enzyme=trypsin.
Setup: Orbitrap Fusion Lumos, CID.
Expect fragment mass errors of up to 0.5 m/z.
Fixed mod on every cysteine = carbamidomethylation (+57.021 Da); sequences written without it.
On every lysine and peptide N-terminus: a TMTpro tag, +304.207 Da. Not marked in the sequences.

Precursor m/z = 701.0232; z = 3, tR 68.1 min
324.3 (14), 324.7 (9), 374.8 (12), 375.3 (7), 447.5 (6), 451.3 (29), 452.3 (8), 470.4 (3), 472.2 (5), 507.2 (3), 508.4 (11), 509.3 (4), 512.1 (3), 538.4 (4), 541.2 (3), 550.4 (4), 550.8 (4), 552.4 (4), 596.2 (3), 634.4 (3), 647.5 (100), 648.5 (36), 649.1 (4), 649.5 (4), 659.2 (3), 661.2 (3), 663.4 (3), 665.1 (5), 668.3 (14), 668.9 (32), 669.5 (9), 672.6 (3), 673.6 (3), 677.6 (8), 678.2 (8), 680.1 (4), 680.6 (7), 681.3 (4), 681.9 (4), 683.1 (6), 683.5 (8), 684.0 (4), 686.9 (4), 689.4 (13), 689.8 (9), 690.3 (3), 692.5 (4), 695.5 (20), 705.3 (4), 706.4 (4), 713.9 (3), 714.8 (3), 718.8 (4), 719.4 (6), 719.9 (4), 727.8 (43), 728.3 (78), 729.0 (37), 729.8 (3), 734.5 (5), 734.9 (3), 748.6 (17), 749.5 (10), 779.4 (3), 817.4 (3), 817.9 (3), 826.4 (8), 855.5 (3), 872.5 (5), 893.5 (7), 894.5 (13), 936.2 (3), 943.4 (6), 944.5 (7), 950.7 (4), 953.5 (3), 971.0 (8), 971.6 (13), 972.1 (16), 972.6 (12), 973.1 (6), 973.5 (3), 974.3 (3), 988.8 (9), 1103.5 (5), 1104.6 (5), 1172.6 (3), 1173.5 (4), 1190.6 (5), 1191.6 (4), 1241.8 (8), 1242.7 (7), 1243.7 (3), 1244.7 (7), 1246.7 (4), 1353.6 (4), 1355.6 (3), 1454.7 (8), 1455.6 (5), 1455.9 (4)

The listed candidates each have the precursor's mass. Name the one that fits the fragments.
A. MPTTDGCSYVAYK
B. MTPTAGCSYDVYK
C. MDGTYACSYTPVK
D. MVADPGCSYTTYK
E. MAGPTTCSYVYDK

Answer C: MDGTYACSYTPVK.

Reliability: confident, 99%
Annotated peaks:
m/z 324.3: y3(2+)
m/z 374.8: y4(2+)
m/z 451.3: y1
m/z 452.3: y1 13C
m/z 550.4: y2
m/z 647.5: y3
m/z 648.5: y3 13C
m/z 668.3: b9-H2O(2+)
m/z 695.5: p-H2O(3+)
m/z 727.8: b10(2+)
m/z 748.6: y4
m/z 749.5: y4 13C
m/z 872.5: b5
m/z 894.5: y5-NH3
m/z 943.4: b6
m/z 1103.5: b7
m/z 1190.6: b8
m/z 1191.6: b8 13C
m/z 1353.6: b9
m/z 1454.7: b10
m/z 1455.6: b10 13C